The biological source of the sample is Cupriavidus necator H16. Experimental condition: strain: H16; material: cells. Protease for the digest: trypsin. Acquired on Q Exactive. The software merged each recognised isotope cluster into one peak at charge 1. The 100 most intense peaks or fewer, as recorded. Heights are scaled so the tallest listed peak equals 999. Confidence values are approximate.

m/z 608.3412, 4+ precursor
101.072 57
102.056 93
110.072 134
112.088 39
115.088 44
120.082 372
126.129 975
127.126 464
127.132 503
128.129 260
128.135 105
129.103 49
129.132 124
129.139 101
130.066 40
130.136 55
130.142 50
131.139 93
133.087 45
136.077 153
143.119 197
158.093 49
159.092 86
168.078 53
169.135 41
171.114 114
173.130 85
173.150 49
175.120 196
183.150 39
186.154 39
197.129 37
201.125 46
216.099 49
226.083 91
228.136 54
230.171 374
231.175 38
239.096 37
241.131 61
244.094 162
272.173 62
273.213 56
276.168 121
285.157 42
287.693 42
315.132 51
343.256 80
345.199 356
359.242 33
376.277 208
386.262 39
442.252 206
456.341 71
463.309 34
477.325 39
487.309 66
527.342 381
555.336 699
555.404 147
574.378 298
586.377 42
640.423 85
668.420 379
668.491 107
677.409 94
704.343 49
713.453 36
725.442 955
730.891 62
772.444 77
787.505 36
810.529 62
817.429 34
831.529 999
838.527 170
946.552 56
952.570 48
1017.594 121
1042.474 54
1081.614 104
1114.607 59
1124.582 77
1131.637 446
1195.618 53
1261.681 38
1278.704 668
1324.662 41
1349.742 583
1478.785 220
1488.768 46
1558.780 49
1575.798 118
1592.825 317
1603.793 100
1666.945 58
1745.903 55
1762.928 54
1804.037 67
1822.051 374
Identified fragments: [(376.28, "y1"), (477.33, "y2"), (574.38, "y3"), (287.69, "y3++"), (831.53, "y5"), (946.55, "y6"), (1017.59, "y7"), (1131.64, "y8"), (1278.70, "y9"), (1349.74, "y10"), (1478.79, "y11"), (1592.83, "y12"), (1762.93, "y14"), (345.20, "b1"), (442.25, "b2"), (555.34, "b3"), (668.42, "b4"), (725.44, "b5"), (838.53, "b6"), (952.57, "b7"), (1081.61, "b8"), (713.45, "y4-NH3"), (1114.61, "y8-NH3"), (1261.68, "y9-NH3"), (730.89, "y11-H2O++"), (1575.80, "y12-NH3"), (1745.90, "y14-NH3"), (527.34, "a3"), (640.42, "a4"), (810.53, "a6"), (143.12, "int(LG-CO)"), (171.11, "int(LG)"), (216.10, "int(NE-CO)"), (226.08, "int(NE-H2O)"), (228.14, "int(LN)"), (244.09, "int(NE)"), (285.16, "int(GLN)"), (315.13, "int(NEA)"), (102.06, "imm. E"), (112.09, "imm. R-NH3"), (120.08, "imm. F"), (230.17, "intact tag"), (126.13, "reporter"), (127.13, "reporter"), (127.13, "reporter"), (128.13, "reporter"), (128.14, "reporter"), (129.13, "reporter"), (129.14, "reporter"), (130.14, "reporter"), (130.14, "reporter"), (131.14, "reporter"), (231.18, "intact tag M+1")]
Possible identities:
* [TMT6plex]-DPILGLNEAFNADTRPTK[TMT6plex]	99%
Mods: a TMT 6/10/11-plex tag on the N-terminus and a TMT 6/10/11-plex tag on K18; Error: +1.5 ppm; Share of listed intensity explained: 78%; Bond coverage: 16 of 17; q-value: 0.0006; Protein match: Aminotransferase (tyrB1, Q0KCH9); Protein positions: 13-30; Species: Cupriavidus necator; Order not shown by the fragments: T14-R15